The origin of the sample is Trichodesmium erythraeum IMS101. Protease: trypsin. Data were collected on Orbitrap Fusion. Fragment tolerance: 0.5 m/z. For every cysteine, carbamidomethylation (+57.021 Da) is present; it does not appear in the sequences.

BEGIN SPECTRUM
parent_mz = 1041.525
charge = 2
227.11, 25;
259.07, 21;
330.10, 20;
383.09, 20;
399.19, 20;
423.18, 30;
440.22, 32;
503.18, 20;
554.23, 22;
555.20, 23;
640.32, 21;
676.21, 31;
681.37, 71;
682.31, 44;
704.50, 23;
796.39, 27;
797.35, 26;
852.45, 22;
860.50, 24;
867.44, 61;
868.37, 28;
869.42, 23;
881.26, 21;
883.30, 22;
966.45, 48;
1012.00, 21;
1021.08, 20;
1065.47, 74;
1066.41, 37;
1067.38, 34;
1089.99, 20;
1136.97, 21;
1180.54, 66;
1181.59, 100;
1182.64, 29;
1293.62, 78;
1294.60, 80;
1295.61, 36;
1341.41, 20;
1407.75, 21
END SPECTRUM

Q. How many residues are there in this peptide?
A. Residue count: 19.

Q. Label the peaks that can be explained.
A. y(3) +HQR at 440.22; y(5) +QL at 681.37; y(6) +D at 796.39; y(7) +A at 867.44; y(8) +V at 966.45; y(9) +V at 1065.47; y(10) +D at 1180.54; y(11) +L at 1293.62; y(15)²⁺ at 883.30; b(7) at 676.21; y(3)-NH3 at 423.18; y(7) 13C at 868.37; y(9) 13C at 1066.41; y(11) 13C at 1294.60

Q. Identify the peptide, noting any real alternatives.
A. ASTGTEEILDVVADQLHQR
How sure: 0.99

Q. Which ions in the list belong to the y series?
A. y3, y5, y6, y7, y8, y9, y10, y11 and y15.

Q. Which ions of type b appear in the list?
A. b7.

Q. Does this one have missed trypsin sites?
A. No.

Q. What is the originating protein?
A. Fructose-1,6-bisphosphatase class 1 (fbp, Q118F5), residues 308 to 326.